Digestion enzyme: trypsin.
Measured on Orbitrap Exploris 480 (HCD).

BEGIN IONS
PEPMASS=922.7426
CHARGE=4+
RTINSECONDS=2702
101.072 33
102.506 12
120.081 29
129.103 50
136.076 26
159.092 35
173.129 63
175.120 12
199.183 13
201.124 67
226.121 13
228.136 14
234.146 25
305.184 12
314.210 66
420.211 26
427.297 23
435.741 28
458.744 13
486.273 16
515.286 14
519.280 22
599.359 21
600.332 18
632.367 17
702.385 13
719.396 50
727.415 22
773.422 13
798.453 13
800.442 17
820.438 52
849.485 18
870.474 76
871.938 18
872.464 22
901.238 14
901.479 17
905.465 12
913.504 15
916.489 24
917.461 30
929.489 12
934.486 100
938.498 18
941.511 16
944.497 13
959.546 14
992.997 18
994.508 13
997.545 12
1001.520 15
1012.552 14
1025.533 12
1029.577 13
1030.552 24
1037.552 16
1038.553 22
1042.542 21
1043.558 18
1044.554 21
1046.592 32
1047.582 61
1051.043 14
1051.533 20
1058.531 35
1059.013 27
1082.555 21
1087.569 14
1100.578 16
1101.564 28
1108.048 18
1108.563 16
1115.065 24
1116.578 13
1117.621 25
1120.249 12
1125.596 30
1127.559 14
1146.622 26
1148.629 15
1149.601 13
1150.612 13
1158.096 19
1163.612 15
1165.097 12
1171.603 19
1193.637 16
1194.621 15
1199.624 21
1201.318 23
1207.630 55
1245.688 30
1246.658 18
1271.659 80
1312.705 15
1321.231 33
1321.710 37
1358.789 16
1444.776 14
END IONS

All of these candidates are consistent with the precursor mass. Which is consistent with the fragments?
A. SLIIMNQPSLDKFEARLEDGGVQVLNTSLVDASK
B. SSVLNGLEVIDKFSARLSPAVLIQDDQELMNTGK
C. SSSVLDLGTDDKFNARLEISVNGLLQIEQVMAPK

A, peptide SLIIMNQPSLDKFEARLEDGGVQVLNTSLVDASK.

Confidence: 99%
Fragment ions: 234.146 (y2), 305.184 (y3), 420.211 (y4), 519.280 (y5), 632.367 (y6), 719.396 (y7), 820.438 (y8), 934.486 (y9), 1047.582 (y10), 1444.776 (y27^2+), 1125.596 (y31^3+), 201.124 (b2), 314.210 (b3), 427.297 (b4), 800.442 (b7), 1043.558 (b18^2+), 1158.096 (b21^2+), 1207.630 (b22^2+), 1271.659 (b23^2+), 129.103 (y1-18), 916.489 (y9-18), 917.461 (y9-17), 458.744 (y9-18^2+), 1029.577 (y10-18), 1030.552 (y10-17), 515.286 (y10-18^2+), 1194.621 (b11-18), 173.129 (a2), 226.121 (internal QP), 228.136 (internal VQ), 101.072 (immonium Q), 120.081 (immonium F)